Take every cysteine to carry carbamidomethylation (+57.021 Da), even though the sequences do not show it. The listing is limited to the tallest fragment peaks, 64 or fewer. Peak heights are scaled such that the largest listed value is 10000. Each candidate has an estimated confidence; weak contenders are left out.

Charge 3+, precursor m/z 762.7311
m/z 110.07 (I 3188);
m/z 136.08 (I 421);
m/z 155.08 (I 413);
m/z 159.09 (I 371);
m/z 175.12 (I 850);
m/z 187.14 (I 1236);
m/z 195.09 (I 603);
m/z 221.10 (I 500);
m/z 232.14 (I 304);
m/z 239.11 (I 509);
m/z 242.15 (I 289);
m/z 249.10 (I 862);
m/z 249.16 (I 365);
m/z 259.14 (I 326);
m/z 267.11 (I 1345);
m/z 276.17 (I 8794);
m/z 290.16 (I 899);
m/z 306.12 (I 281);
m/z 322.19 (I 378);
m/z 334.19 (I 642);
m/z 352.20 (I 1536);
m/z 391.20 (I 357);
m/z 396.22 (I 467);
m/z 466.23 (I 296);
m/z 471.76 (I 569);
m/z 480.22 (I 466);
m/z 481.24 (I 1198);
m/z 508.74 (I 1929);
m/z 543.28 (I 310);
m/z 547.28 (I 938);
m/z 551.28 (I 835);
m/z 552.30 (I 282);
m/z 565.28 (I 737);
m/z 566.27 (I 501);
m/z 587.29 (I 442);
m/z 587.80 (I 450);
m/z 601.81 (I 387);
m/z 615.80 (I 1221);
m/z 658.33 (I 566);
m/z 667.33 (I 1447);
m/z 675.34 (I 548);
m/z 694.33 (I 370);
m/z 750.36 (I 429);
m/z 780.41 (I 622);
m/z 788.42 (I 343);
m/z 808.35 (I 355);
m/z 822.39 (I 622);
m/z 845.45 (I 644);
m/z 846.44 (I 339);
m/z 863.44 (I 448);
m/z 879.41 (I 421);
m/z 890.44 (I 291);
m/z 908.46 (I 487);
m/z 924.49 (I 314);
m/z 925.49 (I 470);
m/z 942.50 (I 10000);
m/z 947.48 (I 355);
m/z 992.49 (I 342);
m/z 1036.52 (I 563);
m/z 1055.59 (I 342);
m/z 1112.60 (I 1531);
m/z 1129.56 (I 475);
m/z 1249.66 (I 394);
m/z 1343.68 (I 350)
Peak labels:
| m/z | ion |
|---|---|
| 110.07 | imm H |
| 155.08 | int PG |
| 159.09 | imm W |
| 175.12 | y1+ |
| 187.14 | a2+ |
| 195.09 | int HG |
| 239.11 | int HE-CO |
| 242.15 | int LQ |
| 249.10 | int HE-H2O |
| 259.14 | y2-NH3+ |
| 267.11 | int HE |
| 276.17 | y2+ |
| 334.19 | b3-H2O+ |
| 352.20 | b3+ |
| 396.22 | int PGLQ |
| 471.76 | y9++ |
| 481.24 | b4+ |
| 547.28 | y5+ |
| 566.27 | int LHEW |
| 587.29 | b9++ |
| 587.80 | b9++ isotope |
| 615.80 | b10++ |
| 675.34 | y6+ |
| 780.41 | b6+ |
| 788.42 | y7+ |
| 845.45 | y8+ |
| 908.46 | b7+ |
| 924.49 | y9-H2O+ |
| 925.49 | y9-H2O+ isotope |
| 942.50 | y9+ |
| 1036.52 | b8+ |
| 1055.59 | y10+ |
| 1112.60 | y11+ |
| 1249.66 | y12+ |
| 1343.68 | b11+ |
Suggested sequence: TLHEWLQQHGIPGLQGVDTR selected as M+1 - 90%
Modified residues: none
Molecular formula: C101H157N31O30
Monoisotopic mass: 2284.1713 Da
Matched intensity: 74%
Species: Homo sapiens

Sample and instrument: The sample is from Homo sapiens. Digestion enzyme: trypsin. Peptides were fragmented with HCD.